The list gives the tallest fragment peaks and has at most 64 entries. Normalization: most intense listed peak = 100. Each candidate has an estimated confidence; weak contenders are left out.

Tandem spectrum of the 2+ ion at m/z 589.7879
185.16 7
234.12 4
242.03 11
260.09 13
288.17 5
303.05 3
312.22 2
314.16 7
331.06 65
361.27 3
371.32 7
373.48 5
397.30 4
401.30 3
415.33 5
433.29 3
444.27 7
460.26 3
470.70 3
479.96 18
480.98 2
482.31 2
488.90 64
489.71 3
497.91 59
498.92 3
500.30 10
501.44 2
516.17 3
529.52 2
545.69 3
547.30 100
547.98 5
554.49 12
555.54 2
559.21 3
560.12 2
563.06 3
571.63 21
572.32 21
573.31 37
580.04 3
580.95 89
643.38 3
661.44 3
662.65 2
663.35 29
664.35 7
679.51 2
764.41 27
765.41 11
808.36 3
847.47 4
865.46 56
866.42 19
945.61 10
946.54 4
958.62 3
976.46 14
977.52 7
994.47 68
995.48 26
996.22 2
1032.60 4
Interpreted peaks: y2 +SK 234.12; y3 +H 371.32; y4 +E 500.30; y5 +Y 663.35; y6 +T 764.41; y7 +T 865.46; y7^2 433.29; y8 +E 994.47; y8^2 497.91; y9^2 +I 554.49; b2 +AI 185.16; b3 +E 314.16; b4 +T 415.33; b6 +TY 679.51; b7 +E 808.36; b8 +H 945.61; b9 +S 1032.60; y4-18 482.31; y7-18 847.47; y8-18 976.46; y8-18^2 488.90; b4-18 397.30; b6-18 661.44; p-18^2 580.95; y4+i 501.44; y5+i 664.35; y6+i 765.41; y7+i 866.42; b8+i 946.54; y8+i 995.48
Candidates, best first:
- AIETTYEHSK	99%
Elemental formula: C51H79N13O19 | Error: -0.2 ppm | Intensity explained: 60% | Bond coverage: 9 of 9 | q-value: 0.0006 | Protein match: ABC-type glycerol-3-phosphate transport system, substrate-binding protein (SAMN02745229_03482, A0A1M6DAI9) | Taxon: Butyrivibrio fibrisolvens

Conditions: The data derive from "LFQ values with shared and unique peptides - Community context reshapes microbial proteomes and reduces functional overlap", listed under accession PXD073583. The sample: medium: YCFA medium. The protein sample was treated with trypsin for digestion. Which fragmentation method? CID. Expect fragment mass errors of up to 0.5 m/z.